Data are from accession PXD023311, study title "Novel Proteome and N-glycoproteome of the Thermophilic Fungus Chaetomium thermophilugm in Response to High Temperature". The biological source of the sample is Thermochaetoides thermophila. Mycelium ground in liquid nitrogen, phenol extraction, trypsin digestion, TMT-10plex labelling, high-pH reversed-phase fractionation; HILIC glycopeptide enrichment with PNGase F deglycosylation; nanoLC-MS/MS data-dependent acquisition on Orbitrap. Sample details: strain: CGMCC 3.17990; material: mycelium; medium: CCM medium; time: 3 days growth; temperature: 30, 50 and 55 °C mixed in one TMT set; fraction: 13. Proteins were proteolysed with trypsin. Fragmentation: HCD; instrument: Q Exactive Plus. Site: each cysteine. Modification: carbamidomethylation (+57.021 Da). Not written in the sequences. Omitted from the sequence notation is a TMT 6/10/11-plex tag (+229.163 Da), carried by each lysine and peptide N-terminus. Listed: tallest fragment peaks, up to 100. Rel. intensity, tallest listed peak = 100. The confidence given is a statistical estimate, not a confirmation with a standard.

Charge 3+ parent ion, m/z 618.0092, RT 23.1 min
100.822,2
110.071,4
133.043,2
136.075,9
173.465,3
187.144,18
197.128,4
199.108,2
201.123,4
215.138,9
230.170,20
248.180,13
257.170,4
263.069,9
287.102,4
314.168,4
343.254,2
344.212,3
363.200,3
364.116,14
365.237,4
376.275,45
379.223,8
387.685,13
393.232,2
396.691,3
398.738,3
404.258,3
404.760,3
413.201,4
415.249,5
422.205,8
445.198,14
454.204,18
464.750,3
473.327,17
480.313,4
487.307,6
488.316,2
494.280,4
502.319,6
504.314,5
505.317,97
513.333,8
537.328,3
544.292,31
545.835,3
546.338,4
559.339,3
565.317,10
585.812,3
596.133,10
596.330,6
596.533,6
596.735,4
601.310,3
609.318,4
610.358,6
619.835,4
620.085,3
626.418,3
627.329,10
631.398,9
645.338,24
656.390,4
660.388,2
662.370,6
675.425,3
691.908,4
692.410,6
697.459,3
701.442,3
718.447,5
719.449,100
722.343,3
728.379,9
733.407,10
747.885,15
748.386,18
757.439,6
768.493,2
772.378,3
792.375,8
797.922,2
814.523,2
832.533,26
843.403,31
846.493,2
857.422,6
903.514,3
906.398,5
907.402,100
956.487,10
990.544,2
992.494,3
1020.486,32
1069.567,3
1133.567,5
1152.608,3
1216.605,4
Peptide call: NAETM(ox)DLITIEK
Assignment confidence: very strong, 99%
PTMs: oxidation on M5 | Formula: C74[13C]8H140N16[15N]2O27S | Precursor mass error: -0.4 ppm | From protein: dihydrolipoyllysine-residue succinyltransferase (CTHT_0048180, G0SAX9) | Position in protein: 303-314 | Species: Chaetomium thermophilum
Fragment annotation: {"y(1)": 376.275, "y(2)": 505.317, "y(4)": 719.449, "y(5)": 832.533, "b(1)": 344.212, "b(2)": 415.249, "b(3)": 544.292, "b(4)": 645.338, "b(5)": 792.375, "b(6)": 907.402, "b(7)": 1020.486, "b(8)": 1133.567, "y(2)-H2O": 487.307, "y(4)-H2O": 701.442, "y(5)-H2O": 814.523, "b(4)-H2O": 627.329, "b(5)-CH4SO": 728.379, "b(6)-CH4SO": 843.403, "b(7)-CH4SO": 956.487, "b(8)-CH4SO": 1069.567, "b(9)-H2O": 1216.605, "a(7)": 992.494, "int(IT-CO)": 187.144, "int(IT-H2O)": 197.128, "int(IT)": 215.138, "int(M(ox)D)": 263.069, "int(TM(ox)D)": 364.116, "intact tag": 230.170}